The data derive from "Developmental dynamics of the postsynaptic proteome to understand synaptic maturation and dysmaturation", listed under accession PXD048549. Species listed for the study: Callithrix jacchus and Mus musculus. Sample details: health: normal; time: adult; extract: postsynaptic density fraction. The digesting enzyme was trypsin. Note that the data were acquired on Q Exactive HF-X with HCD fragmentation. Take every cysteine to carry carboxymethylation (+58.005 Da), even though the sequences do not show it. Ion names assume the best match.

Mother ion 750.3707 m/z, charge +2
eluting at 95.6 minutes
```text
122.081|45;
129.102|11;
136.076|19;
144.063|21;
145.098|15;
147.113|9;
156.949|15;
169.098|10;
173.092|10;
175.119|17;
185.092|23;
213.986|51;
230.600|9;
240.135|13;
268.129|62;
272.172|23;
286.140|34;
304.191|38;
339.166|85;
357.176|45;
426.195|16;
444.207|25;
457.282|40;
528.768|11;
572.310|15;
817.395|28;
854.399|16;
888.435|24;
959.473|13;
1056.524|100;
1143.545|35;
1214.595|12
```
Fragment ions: 175.119 y1 +R | 272.172 y2 +P | 457.282 y4 +GK | 572.310 y5 +D | 817.395 y8 +GGM | 888.435 y9 +A | 959.473 y10 +A | 1056.524 y11 +P | 528.768 y11^2+ | 1143.545 y12 +S | 1214.595 y13 +A | 185.092 b2 +[Acetyl]-AA | 286.140 b3 +T | 357.176 b4 +A | 444.207 b5 +S | 268.129 b3-H2O | 339.166 b4-H2O | 426.195 b5-H2O | 145.098 int AT-CO | 169.098 int PA | 173.092 int AT | 240.135 int PAA
Peptide call: [Acetyl]-AATASPAAGGMDGKPR (99%)
PTMs: acetylation on the N-terminus
Monoisotopic mass: 1498.7198 Da
Protein: Mitochondrial 2-oxoglutarate/malate carrier protein (SLC25A11, F6RKX7)